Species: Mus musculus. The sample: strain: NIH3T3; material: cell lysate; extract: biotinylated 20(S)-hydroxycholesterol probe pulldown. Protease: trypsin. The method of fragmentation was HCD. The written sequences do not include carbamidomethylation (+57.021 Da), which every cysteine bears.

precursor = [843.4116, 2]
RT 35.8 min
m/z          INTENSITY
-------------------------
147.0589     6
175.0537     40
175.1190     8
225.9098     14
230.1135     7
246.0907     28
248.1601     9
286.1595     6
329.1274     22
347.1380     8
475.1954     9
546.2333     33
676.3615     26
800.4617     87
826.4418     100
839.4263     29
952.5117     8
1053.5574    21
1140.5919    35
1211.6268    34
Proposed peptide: (carb)-MATQASTLYSNNITK
Confidence in the match: 0.90
Mods: carbamylation on the N-terminus
Formula: C70H116N20O26S
Calculated monoisotopic mass: 1684.8090 Da
Bond coverage: 10 of 14
Protein: NAD(P) transhydrogenase, mitochondrial (Nnt, Q61941)
Protein's organism: Mus musculus
Measured neutral mass: 1684.809 Da
Stretches of unproven order: S10-I13, T14-K15
Fragment matches: 248.1601: y2 +TK, 676.3615: y6, 839.4263: y7 +Y, 952.5117: y8 +L, 1053.5574: y9 +T, 1140.5919: y10 +S, 1211.6268: y11 +A, 175.0537: b1 +(carb)-M, 246.0907: b2 +A, 347.1380: b3 +T, 475.1954: b4 +Q, 546.2333: b5 +A, 329.1274: b3-H2O, 147.0589: a1, 230.1135: int. TQ